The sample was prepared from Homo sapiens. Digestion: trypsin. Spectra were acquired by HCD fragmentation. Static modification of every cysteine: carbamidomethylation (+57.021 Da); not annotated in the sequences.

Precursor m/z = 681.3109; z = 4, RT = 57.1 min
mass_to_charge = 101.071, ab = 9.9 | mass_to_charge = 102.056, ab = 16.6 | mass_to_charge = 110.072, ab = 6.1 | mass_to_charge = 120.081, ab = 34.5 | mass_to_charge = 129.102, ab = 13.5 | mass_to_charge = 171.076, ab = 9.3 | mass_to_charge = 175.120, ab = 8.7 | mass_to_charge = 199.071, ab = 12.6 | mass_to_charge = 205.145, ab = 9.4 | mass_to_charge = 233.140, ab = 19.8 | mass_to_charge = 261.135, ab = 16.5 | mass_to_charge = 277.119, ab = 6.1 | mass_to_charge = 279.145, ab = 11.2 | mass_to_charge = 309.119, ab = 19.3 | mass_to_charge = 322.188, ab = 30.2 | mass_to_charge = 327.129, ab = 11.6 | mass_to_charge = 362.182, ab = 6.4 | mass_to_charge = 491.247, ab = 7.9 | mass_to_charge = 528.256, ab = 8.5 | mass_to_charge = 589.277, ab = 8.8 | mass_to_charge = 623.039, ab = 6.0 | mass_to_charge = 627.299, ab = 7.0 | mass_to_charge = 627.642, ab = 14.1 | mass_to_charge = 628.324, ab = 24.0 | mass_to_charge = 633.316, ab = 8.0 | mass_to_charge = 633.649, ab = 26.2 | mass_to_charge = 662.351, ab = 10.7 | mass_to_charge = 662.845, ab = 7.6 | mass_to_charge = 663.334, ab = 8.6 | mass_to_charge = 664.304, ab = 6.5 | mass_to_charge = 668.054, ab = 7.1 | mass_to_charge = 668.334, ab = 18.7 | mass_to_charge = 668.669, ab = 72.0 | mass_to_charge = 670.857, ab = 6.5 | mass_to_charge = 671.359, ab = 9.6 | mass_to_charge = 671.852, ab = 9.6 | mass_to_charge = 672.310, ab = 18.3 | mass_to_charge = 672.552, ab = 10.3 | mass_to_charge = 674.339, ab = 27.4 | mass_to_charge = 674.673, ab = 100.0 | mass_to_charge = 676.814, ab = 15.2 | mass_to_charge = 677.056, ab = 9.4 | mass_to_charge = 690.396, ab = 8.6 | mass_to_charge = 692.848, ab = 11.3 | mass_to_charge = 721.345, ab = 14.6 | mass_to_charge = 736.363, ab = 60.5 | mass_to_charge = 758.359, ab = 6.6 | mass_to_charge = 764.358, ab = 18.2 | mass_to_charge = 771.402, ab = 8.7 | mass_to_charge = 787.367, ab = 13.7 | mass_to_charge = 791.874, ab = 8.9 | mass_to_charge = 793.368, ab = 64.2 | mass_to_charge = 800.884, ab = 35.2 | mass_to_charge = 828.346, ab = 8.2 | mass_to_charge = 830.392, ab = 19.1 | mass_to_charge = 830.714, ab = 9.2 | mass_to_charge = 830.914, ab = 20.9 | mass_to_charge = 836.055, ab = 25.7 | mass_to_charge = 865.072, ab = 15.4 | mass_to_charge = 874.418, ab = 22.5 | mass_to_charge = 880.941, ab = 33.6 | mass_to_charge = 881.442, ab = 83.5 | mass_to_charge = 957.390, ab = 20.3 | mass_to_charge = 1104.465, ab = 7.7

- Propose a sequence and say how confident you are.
  ESQSEREEFESEFKQQYEREK
Probability: 0.99

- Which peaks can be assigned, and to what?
  Imm-Q 101.071, a1 102.056, Imm-F 120.081, y1-H2O 129.102, b2-H2O 199.071, b3-H2O 327.129, y11+++ 491.247, y9++ 628.324, precursor-H2O++++ 676.814, precursor-NH3++++ 677.056, y10++ 692.848, y16+++ 721.345, y11++ 736.363, y17+++ 764.358, y12-H2O++ 791.874, y18+++ 793.368, y12++ 800.884, b7-H2O 828.346, y19+++ 836.055, y20+++ 865.072, y13++ 874.418, b8-H2O 957.390, b9-H2O 1104.465

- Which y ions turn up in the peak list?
  y9, y10, y11, y12, y13, y16, y17, y18, y19 and y20.

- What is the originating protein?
  Serine/threonine-protein kinase MRCK alpha (CDC42BPA, Q5VT25), residues 749 to 769.

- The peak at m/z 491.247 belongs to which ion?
  The ion y11+++ accounts for m/z 491.247: the last 11 residues (SEFKQQYEREK), charge 3+.

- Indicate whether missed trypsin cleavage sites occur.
  Cleavage was missed after R6, K14 and R19, for a total of 3.